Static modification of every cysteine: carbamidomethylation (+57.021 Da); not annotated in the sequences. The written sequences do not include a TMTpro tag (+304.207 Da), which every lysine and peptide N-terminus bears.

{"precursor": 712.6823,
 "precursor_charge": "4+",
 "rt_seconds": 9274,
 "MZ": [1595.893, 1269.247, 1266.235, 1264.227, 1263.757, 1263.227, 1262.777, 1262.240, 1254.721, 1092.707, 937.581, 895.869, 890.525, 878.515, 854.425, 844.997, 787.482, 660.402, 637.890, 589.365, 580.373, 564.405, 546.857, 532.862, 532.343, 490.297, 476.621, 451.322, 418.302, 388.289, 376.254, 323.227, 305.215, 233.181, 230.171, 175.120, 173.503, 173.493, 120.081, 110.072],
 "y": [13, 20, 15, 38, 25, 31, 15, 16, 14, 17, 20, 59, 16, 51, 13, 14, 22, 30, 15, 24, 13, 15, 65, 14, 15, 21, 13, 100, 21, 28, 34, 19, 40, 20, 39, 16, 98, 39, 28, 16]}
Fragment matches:
451.32 → y1
580.37 → y4++
637.89 → y5++
878.52 → y10++
376.25 → b1
490.30 → b2
589.37 → b3
660.40 → b4
1092.71 → b5
546.86 → b5++
787.48 → b10++
845.00 → b11++
120.08 → imm. F
305.22 → intact tag
Possible peptides:
- ANVAKPGLVDDFEKK (0.99)
PTMs: only the fixed ones
Formula: C105[13C]28H219N23[15N]8O35
Monoisotopic mass: 2846.7012 Da
Mass error: -0.4 ppm
Intensity explained: 42%
Cleavages seen: 8 of 14
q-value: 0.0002
Residues whose order the peaks leave open: P6-D10, F12-K14

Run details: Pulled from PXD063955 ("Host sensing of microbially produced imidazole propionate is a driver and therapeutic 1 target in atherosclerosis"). Organism of origin: Mus musculus. The study tests whether the microbial metabolite imidazole propionate (ImP) drives atherosclerosis through the imidazoline-1 receptor in myeloid cells. Mouse bone marrow-derived macrophages and embryonic fibroblasts were treated in vitro with or without ImP (10 µM), with or without the receptor antagonist AGN192403, for 3 h, then analysed by proteomics and phosphoproteomics. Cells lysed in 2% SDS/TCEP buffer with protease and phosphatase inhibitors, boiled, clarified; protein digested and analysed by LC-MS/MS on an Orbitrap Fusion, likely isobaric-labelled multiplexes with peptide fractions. For digestion, trypsin was used. Peptides were fragmented with HCD and the spectra were recorded on Orbitrap Fusion.